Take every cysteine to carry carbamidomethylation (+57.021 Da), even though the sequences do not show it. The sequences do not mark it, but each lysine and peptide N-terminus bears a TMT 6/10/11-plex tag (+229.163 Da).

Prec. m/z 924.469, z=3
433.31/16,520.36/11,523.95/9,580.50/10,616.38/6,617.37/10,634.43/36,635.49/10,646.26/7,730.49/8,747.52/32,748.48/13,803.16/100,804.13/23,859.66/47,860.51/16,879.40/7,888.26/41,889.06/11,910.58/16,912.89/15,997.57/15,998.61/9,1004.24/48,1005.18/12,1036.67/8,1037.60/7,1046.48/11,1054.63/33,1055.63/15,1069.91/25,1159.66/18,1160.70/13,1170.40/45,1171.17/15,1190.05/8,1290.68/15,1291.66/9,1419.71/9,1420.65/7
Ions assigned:
y2 433.31
y3 520.36
b6²⁺ 523.95
b7²⁺ 580.50
y4-H2O 616.38
y4-NH3 617.37
y4 634.43
y4 M+1 635.49
y5-NH3 730.49
y5 747.52
y5 M+1 748.48
b11²⁺ 803.16
b12²⁺ 859.66
b13²⁺ 888.26
y6 910.58
y7 997.57
y7 M+1 998.61
b15-H2O²⁺ 1004.24
y8-H2O 1036.67
b6 1046.48
y8 1054.63
y8 M+1 1055.63
b16²⁺ 1069.91
b7 1159.66
b7 M+1 1160.70
b18²⁺ 1170.40
b8 1290.68
b8 M+1 1291.66
b9 1419.71
b9 M+1 1420.65
Candidates:
1) EQVCNWLMEQGLGSYLNSGK [secure]
Share of listed intensity explained: 84%
Bond coverage: 12 of 19
Source protein: Liprin-beta-1 (PPFIBP1, Q86W92)
Protein positions: 650-669
Precursor neutral mass: 2770.385 Da
Stretches of unproven order: E1-W6, Q10-G11, G19-K20

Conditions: Sample from Homo sapiens. Proximity-labeling proteomics compared the interaction partners of the closely related G protein subunits Gαi1 and Gαi2 to explain why Gαi1 engages targets such as PDZ-RhoGEF more strongly. Labeled proteins were digested on bead, multiplexed with TMT 11-plex and fractionated, so each run mixes all conditions. Enzyme: trypsin. Fragment spectra were generated by CID and measured on Orbitrap Fusion. Expect fragment mass errors of up to 0.5 m/z.